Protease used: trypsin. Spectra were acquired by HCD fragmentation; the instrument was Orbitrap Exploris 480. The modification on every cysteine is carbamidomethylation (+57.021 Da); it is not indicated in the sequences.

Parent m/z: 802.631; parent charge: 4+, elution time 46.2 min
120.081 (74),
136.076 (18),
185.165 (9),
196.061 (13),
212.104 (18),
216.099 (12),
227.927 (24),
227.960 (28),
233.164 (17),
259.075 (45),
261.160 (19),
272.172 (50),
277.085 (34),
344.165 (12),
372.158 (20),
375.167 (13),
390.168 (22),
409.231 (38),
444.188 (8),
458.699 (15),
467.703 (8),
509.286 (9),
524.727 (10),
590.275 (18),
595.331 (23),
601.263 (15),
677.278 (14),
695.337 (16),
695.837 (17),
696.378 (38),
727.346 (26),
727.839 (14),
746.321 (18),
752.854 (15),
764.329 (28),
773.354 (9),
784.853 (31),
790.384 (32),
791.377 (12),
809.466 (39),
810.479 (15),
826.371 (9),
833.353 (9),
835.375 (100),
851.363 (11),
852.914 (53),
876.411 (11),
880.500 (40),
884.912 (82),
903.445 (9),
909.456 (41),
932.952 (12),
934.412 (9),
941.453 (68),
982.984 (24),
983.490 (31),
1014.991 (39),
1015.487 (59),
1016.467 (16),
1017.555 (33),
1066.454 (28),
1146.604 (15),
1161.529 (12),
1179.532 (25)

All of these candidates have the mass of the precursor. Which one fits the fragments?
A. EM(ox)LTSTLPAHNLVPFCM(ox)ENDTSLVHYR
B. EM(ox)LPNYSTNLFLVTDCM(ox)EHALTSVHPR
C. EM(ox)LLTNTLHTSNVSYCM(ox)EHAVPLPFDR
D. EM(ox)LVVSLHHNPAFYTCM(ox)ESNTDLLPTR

Candidate B.

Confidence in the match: 0.99
Explained peaks:
120.081: Imm-F
136.076: Imm-Y
212.104: internal PN
216.099: internal TN
233.164: internal LF-CO
259.075: b2-H2O
261.160: internal LF
272.172: y2
277.085: b2
372.158: b3-H2O
375.167: internal PNY
390.168: b3
409.231: y3
509.286: y9(2+)
590.275: y15(3+)
595.331: y5
601.263: b5
695.337: y12-CH4SO(2+)
695.837: y12-CH4SO(2+) isotope
696.378: y6
727.346: y12(2+)
746.321: b6-H2O
752.854: y13-CH4SO(2+)
764.329: b6
784.853: y13(2+)
809.466: y7
826.371: y14-H2O(2+)
833.353: b7-H2O
835.375: y14(2+)
851.363: b7
852.914: y15-CH4SO(2+)
880.500: y8
884.912: y15(2+)
909.456: y16-CH4SO(2+)
941.453: y16(2+)
982.984: y17-CH4SO(2+)
983.490: y17-CH4SO(2+) isotope
1014.991: y17(2+)
1015.487: y17(2+) isotope
1017.555: y9
1066.454: b9
1146.604: y10
1161.529: b10-H2O
1179.532: b10